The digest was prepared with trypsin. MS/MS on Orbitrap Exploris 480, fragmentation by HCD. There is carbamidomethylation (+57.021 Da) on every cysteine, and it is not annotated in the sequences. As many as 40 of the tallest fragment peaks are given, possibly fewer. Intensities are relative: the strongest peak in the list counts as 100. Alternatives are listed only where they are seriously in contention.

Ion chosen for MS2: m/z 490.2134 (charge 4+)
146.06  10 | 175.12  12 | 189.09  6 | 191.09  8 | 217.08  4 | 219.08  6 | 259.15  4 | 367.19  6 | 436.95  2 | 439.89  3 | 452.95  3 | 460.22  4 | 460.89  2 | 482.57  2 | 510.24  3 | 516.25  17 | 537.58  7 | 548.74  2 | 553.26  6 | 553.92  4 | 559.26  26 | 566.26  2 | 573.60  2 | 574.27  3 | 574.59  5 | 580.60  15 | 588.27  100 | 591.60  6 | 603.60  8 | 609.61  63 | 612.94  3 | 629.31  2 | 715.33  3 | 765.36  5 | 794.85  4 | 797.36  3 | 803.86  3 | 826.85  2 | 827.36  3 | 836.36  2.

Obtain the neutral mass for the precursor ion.
Multiplying (m/z − 1.00728) by 4 gives a neutral mass of 1956.824 Da.

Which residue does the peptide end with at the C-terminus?
Arginine (R).

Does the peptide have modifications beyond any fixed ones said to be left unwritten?
Reportable modification: yes; oxidation on M9.

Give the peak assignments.
609.61 = y15+++, 516.25 = internal ETER, 580.60 = y14+++, 175.12 = y1, 191.09 = a2, 537.58 = y13+++, 367.19 = y6++, 219.08 = b2, 259.15 = y4++, 797.36 = y13-NH3++, 460.89 = y11+++, 548.74 = y9++, 629.31 = y5-NH3

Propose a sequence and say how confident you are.
MSETERQSM[+15.9949]ESERADR (0.98)

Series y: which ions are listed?
y1, y4, y6, y9, y11, y13, y14 and y15.

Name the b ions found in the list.
b2.

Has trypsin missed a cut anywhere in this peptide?
It contains 2, located after R6 and R13.